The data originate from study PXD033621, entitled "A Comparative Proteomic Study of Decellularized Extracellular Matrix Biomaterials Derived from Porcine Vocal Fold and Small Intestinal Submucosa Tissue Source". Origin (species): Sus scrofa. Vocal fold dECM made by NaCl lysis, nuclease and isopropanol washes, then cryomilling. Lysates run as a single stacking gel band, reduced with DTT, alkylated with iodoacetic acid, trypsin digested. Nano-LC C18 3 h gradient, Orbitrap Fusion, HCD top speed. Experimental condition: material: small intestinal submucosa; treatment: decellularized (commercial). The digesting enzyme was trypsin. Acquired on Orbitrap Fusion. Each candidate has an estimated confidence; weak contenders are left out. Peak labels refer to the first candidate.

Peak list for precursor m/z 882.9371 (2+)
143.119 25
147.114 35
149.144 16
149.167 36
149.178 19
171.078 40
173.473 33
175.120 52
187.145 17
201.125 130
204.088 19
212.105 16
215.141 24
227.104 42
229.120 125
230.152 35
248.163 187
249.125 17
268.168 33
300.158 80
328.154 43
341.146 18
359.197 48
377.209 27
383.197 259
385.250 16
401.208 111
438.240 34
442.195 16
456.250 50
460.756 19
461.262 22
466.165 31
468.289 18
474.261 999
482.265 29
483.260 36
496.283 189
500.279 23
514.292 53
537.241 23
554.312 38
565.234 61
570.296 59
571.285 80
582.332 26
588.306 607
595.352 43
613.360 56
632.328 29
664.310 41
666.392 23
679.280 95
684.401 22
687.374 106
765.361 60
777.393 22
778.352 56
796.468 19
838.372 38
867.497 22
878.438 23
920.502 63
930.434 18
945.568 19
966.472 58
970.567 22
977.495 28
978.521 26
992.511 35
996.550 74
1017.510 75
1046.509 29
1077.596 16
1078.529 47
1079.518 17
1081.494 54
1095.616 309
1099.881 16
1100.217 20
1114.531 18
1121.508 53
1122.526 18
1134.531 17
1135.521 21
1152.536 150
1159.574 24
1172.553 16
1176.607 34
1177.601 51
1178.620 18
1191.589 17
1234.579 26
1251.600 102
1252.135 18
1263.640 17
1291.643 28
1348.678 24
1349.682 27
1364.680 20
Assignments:
ion	m/z
y1	147.11
y2	248.16
y3	377.21
y4	474.26
y5	588.31
y6	687.37
y7	838.37
y8	966.47
y9	1081.49
y10	1152.54
y11	1251.60
y12	1364.68
b2	229.12
b3	300.16
b4	401.21
b5	514.29
b6	613.36
b7	684.40
b10	1078.53
b11	1177.60
b12	1291.64
y2-18	230.15
y3-18	359.20
y4-18	456.25
y5-18	570.30
y5-17	571.29
y10-18	1134.53
y11-17	1234.58
b4-18	383.20
b5-18	496.28
b6-18	595.35
b7-18	666.39
b11-18	1159.57
a2	201.13
a12	1263.64
TI-28 internal	187.15
NP internal	212.11
TI internal	215.14
PE internal	227.10
PET internal	328.15
ATIV internal	385.25
NPET internal	442.20
ADKC(+47.98) internal	466.17
Proposed sequence: DIATIVADKC(+47.98)VNPETK
How sure: 90%
Calculated mass: 1763.8611 Da
Precursor error: -0.8 ppm
Bonds covered: 14 of 15